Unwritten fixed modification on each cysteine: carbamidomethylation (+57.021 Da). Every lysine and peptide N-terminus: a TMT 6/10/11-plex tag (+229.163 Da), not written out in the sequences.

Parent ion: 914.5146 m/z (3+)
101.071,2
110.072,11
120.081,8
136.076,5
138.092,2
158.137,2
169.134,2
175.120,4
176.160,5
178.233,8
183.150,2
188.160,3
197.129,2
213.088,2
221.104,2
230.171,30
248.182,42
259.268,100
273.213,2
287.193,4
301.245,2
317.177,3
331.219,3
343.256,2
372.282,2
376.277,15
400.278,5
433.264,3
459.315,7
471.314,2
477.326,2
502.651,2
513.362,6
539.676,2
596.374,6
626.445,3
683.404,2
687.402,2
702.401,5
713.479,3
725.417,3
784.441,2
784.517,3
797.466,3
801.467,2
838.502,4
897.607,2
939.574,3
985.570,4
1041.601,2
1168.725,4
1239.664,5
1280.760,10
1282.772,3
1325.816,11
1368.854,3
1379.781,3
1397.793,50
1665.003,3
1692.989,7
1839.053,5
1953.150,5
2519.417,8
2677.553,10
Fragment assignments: y1 +K 376.277, b1 +G 287.193, b2 +L 400.278, b3 +L 513.362, b4 +I 626.445, b5 +S 713.479, b6 +A 784.517, b7 +I 897.607, b9 +RD 1168.725, b10 +N 1282.772, b11 +D 1397.793, b13++ +PV 797.466, b14 +V 1692.989, b16 +FL 1953.150, b17++ +E 1041.601, y2-CH4SO 459.315, y3-CH4SO 596.374, y4-CH4SO 725.417, y5-CH4SO 838.502, y6-CH4SO 985.570, y9-CH4SO 1280.760, b11-H2O 1379.781, a2 372.282, a14 1665.003, imm. H 110.072, imm. F 120.081, whole tag 230.171
Call: GLLISAIRDNDPVVFLEHM(ox)K [0.99]
Molecular formula: C118[13C]8H207N29[15N]2O34S | Monoisotopic mass: 2740.5352 Da | Error: -4.8 ppm | Share of listed intensity explained: 44% | Bond coverage: 15 of 19 | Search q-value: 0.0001 | Measured neutral mass: 2740.522 Da

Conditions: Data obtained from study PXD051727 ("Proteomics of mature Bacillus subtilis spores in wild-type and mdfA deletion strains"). Taxon: Bacillus subtilis PY79. Conditions of this sample: strain: PY79; material: mature spores; extract: high pH reversed-phase peptide fraction; fraction: 6. Digested with trypsin. The instrument was Orbitrap Fusion.